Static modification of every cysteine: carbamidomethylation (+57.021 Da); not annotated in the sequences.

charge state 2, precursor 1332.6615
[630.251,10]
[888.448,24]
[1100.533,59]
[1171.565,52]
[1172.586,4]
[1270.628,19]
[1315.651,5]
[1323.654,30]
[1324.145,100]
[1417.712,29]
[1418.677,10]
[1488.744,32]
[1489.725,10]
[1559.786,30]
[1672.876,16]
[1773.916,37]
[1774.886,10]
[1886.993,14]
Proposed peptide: QFNEAGMLTLAAFVAPDAEGREQAK (prob. 90%)
Modifications: none; Monoisotopic mass: 2663.3014 Da; Matched intensity: 92%; Backbone bonds with an ion: 10 of 24; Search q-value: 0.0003; Protein: Sulfate adenylyltransferase subunit 1 (cysNC, Q88NA8); Order taken from the database: Q1-M7, P16-D17, A18-K25
Peak identities:
[630.251,10] b6-NH3
[888.448,24] y8
[1100.533,59] y10
[1171.565,52] y11
[1172.586,4] ?
[1270.628,19] y12
[1315.651,5] ?
[1323.654,30] parent-H2O++
[1324.145,100] parent-NH3++
[1417.712,29] y13
[1418.677,10] ?
[1488.744,32] y14
[1489.725,10] ?
[1559.786,30] y15
[1672.876,16] y16
[1773.916,37] y17
[1774.886,10] ?
[1886.993,14] y18

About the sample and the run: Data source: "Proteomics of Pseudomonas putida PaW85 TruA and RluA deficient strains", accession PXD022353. Organism(s): Pseudomonas putida KT2440. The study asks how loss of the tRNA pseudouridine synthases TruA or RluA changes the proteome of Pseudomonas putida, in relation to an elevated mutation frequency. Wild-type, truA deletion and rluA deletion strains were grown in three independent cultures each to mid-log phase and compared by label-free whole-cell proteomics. The sample: strain: PaW85 (KT2440 isogenic); material: whole cells; genotype: truA deletion; medium: M9 glucose + casamino acids; time: mid-log phase. Peptides were produced with trypsin as the protease. The instrument was LTQ Orbitrap XL.